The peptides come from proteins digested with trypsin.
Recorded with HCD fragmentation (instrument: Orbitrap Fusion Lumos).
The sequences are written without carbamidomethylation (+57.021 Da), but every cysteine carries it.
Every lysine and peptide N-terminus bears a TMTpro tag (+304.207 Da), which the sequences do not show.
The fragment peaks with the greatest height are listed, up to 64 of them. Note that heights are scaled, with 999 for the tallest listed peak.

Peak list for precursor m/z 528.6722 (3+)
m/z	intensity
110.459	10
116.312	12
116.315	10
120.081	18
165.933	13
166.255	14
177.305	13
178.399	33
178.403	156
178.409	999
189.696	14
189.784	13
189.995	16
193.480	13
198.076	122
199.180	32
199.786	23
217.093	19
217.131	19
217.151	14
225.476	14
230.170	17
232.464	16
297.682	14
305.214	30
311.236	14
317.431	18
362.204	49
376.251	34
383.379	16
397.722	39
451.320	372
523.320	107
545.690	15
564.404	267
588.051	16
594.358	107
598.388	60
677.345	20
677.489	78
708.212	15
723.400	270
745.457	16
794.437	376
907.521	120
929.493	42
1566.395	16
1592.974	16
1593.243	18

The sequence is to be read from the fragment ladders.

The precursor has m/z 528.6722 and charge 3+, which gives a neutral mass of 1582.995 Da.

y series, C-terminal residue first, counted from water plus a proton (19.018):
y1 451.320: +432.302 = K(+304.21)
y2 564.404: +113.084 = L/I
y3 677.489: +113.085 = L/I
The whole peptide (MH+) lies 906.51 above the last y ion, matching a gap that this step does not resolve

b ladder (N-terminus first), start = proton (1.007):
b1 376.251: +375.244 = A with the terminal +304.21
b2 523.320: +147.069 = F
b3 594.358: +71.038 = A
b4 723.400: +129.042 = E
b5 794.437: +71.037 = A
b6 907.521: +113.084 = L/I
Going from the last b ion to the whole peptide (MH+ minus water): 658.47 = a gap that this step does not resolve

Peptide matched to the spectrum: AFAEALLLK, computed mass 1582.994 Da. Telling L from I takes more than these masses.

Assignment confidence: very high
Assignments: 451.320 = y1; 564.404 = y2; 677.489 = y3; 376.251 = b1; 523.320 = b2; 594.358 = b3; 723.400 = b4; 794.437 = b5; 907.521 = b6; 120.081 = Imm-F; 305.214 = whole tag